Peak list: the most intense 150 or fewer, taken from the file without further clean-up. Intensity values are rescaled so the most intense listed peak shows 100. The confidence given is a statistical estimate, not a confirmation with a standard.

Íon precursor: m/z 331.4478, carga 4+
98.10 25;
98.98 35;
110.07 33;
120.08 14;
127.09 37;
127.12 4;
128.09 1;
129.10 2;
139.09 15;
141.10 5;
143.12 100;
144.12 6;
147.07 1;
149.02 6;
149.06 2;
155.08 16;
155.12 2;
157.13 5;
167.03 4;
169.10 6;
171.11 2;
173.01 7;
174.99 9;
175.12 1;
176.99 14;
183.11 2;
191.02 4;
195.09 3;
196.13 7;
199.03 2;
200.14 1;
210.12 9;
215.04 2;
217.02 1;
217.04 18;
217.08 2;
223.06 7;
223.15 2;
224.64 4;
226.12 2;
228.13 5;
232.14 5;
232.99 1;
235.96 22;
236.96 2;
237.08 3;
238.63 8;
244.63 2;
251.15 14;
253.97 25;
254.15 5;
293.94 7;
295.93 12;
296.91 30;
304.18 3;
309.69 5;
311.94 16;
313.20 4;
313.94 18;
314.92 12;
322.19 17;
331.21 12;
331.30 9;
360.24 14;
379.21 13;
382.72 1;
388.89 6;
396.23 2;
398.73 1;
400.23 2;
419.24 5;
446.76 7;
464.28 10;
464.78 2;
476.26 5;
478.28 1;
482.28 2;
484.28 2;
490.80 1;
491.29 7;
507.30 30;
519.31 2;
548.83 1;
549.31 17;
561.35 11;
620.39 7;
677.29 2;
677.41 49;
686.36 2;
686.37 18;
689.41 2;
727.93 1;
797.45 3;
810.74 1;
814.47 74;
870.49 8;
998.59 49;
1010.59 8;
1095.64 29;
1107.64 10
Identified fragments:
360.24: y3
507.30: y4
254.15: y4++
620.39: y5
677.41: y6
814.47: y7
464.28: y8++
998.59: y9
1095.64: y10
171.11: b1
228.13: b2
396.23: b4
482.28: b9++
129.10: y1-H2O
797.45: y7-NH3
210.12: b2-H2O
143.12: a1
200.14: a2
127.09: int. GP-CO
141.10: int. PA-CO
155.08: int. GP
169.10: int. PA
195.09: int. HG
223.15: int. LH-CO
226.12: int. GPA
251.15: int. LH
322.19: int. ALH
379.21: int. ALHG
419.24: int. PALH
476.26: int. PALHG
110.07: H immonium
120.08: F immonium
128.09: int. GP-CO iso1
144.12: a1 iso1
Top hit: (cam)-IGPALHGLFGRK, probability 0.80; none of these, probability 0.20
Observed mass: 1321.762 Da

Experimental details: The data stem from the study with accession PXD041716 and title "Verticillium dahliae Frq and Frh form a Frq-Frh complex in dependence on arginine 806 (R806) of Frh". Sample: Verticillium dahliae JR2. Experimental condition: strain: JR2; material: mycelium; medium: simulated xylem medium; time: 2 days; extract: GFP pull-down eluate. Protein cleavage by trypsin. Instrument used: Q Exactive HF. Fragments with a clear isotope pattern were recalculated as singly charged ions.